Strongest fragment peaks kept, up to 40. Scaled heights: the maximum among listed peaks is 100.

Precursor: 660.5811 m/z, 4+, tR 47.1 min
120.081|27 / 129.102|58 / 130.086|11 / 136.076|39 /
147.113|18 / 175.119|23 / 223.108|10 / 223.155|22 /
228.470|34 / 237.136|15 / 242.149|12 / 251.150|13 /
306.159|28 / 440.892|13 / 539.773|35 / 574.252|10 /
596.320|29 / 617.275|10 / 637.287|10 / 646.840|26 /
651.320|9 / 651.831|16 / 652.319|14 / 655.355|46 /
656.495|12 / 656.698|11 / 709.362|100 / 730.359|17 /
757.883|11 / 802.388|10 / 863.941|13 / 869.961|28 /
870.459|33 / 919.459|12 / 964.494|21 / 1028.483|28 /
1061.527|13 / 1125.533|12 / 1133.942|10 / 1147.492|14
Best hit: VPDRGGRPNEIEPPPPEM(+15.99)PPWQK (0.90)
Molecular formula: C117H179N33O35S
Monoisotopic mass: 2638.2962 Da
Share of listed intensity explained: 49%
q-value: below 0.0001
Precursor neutral mass: 2638.295 Da
Labelled peaks: 129.102 -> y1-18, 130.086 -> y1-17, 147.113 -> y1, 440.892 -> b12^3, 539.773 -> b10^2, 596.320 -> b11^2, 651.320 -> y11-18^2, 651.831 -> b12-18^2, 652.319 -> b12-17^2, 655.355 -> y5, 709.362 -> b13^2, 757.883 -> b14^2, 802.388 -> y6, 919.459 -> b17^2, 1028.483 -> y8, 1125.533 -> y9

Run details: Sample organism: Homo sapiens. Pull-down of endogenously NeonGreen-tagged DNA polymerase theta (Polθ) from nuclear extracts of HEK-293T knock-in cells to identify its binding partners, compared with the same beads incubated in extracts of untagged parental HEK cells. The study addresses how Polθ repairs DNA double-strand breaks in mitosis and interacts with homologous recombination proteins; three independent experiments were analysed. The sample: strain: HEK-293T; material: nuclear extract; extract: mNeonGreen-Trap immunoprecipitation. The digesting enzyme was trypsin. The instrument in this experiment was Orbitrap Exploris 480; ions were fragmented by HCD.